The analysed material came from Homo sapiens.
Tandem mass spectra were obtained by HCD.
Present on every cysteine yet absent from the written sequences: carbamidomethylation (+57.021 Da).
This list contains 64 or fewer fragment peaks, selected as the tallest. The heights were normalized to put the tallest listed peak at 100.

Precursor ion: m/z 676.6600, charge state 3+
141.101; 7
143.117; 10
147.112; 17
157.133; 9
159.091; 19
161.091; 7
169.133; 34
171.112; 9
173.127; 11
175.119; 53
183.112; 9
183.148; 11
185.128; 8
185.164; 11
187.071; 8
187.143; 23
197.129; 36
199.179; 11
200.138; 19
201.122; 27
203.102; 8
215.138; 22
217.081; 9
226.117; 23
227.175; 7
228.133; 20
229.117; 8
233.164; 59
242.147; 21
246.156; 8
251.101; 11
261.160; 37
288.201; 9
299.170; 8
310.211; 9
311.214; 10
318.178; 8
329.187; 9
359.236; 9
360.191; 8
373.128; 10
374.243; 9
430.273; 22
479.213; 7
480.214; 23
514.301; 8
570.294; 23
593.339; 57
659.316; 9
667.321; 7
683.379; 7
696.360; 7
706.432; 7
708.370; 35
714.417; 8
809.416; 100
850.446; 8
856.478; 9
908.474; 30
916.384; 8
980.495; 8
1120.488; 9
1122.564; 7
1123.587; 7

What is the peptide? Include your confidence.
FILVDECNEVTDYAIAR, probability 99%

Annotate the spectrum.
809.416: y_7
233.164: a_2
593.339: y_5
175.119: y_1
261.160: b_2
708.370: y_6
908.474: y_8
201.122: internal VT
430.273: y_4
173.127: internal VT-CO
199.179: internal IL-CO
1120.488: b_9
183.112: internal VT-H2O
374.243: b_3
157.133: internal AI-CO
359.236: y_3
217.081: internal TD
229.117: internal EV
185.128: internal AI
246.156: y_2
227.175: internal IL
479.213: internal VTDY